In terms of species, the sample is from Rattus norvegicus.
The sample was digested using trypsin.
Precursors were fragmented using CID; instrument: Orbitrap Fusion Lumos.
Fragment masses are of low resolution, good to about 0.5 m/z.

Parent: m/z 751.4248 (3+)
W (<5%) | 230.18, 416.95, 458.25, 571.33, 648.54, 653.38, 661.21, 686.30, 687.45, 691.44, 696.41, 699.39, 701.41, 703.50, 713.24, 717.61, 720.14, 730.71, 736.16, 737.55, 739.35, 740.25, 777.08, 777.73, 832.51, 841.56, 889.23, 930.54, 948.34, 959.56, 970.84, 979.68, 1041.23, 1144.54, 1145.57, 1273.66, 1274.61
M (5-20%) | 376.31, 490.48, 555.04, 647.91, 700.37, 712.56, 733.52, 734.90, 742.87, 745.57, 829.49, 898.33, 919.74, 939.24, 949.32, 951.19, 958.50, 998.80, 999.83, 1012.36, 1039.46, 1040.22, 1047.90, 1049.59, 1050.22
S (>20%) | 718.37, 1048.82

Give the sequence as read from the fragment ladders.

Precursor m/z 751.4248 at 3+ works out to 2251.253 Da neutral mass.

The y series is read from the C-terminus and starts from water plus a proton (19.018):
y1 376.31: +357.29 = K(+229.16)
y2 733.52: +357.21 = K(+229.16)
y4 979.68: +246.16 = a gap that fits D + M, or F + V, or M(+15.99) + V (order open)
Delta mass, final y ion to intact peptide (MH+): 1272.58 = residues not identified by this step

b series read N-terminus first; origin at a proton (1.007):
b? 458.25: +457.24 = a gap that fits D + L/I, or E + V, or M + P, or N + N, after taking off the terminal +229.16 (order open)
b? 571.33: +113.08 = L/I
b? 700.37: +129.04 = E
b? 829.49: +129.12 = E
b? 958.50: +129.01 = E
b? 1144.54: +186.04 = a gap that fits W, or A + D, or E + G, or S + V (order open)
b? 1273.66: +129.12 = E

These steps get as far as [gap 457.24]LEEE[gap 186.04]E[gap 246.16]K[+229.1629]K[+229.1629], leaving the gaps open. Read L as L or I.

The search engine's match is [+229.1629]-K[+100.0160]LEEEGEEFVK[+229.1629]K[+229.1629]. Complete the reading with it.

457.24 = [+229.1629]-K[+100.0160] (calculated 457.274)
186.04 = GE (calculated 186.064)
246.16 = FV (calculated 246.137)
Calculated mass 2251.256 Da; observed 2251.253 Da.

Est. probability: 0.90
Fragment ions:
376.31: y(1)
733.52: y(2)
979.68: y(4)
490.48: y(4)++
555.04: y(5)++
647.91: y(7)++
712.56: y(8)++
777.08: y(9)++
841.56: y(10)++
458.25: b(1)
571.33: b(2)
700.37: b(3)
829.49: b(4)
958.50: b(5)
1144.54: b(7)
1273.66: b(8)
939.24: b(11)++
701.41: b(3) isotope
959.56: b(5) isotope
1145.57: b(7) isotope
1274.61: b(8) isotope